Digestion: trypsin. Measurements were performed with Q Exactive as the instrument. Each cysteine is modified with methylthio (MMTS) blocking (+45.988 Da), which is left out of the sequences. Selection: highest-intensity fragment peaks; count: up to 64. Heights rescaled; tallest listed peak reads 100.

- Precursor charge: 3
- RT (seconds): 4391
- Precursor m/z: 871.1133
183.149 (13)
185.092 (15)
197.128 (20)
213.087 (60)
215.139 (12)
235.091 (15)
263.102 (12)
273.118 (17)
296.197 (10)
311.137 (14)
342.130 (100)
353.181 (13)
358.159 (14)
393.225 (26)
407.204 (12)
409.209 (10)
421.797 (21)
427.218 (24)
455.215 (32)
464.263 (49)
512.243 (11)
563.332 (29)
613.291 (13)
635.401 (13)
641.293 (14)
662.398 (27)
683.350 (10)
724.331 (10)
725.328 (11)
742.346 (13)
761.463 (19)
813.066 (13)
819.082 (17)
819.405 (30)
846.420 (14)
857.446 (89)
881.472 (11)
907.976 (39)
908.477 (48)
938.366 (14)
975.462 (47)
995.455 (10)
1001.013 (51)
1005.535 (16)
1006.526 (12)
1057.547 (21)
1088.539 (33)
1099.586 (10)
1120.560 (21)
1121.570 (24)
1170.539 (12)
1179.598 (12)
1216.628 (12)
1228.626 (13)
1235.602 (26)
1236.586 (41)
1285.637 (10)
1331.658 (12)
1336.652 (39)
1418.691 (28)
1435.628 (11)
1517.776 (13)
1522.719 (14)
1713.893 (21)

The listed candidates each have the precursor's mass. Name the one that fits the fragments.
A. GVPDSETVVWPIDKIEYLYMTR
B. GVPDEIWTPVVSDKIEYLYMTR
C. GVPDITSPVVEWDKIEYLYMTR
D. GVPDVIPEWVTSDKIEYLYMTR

B
Match counts for b and y ions: 8 for A, 15 for B, 9 for C and 9 for D.

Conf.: almost certain, 99%
What each peak is:
ion	m/z
PDE internal	342.130
y14++	857.446
y16++	1001.013
y15++ 13C	908.477
y7	975.462
y15++	907.976
y8	1088.539
PDEI internal	455.215
y11	1418.691
y17++	1057.547
y14	1713.893
y20+++	819.082
y6	846.420
DEI internal	358.159
PDEIW internal	641.293
y12	1517.776
y3	407.204
y19++	1179.598
y10	1331.658
y9	1216.628
y5	683.350
PVV internal	296.197
Looks chimeric with: MSGGATDDDEVVVAAFR (2+), giving y3 393.225, y4 464.263, y5 563.332, y6 662.398, y7 761.463, y9 1005.535, y10 1120.560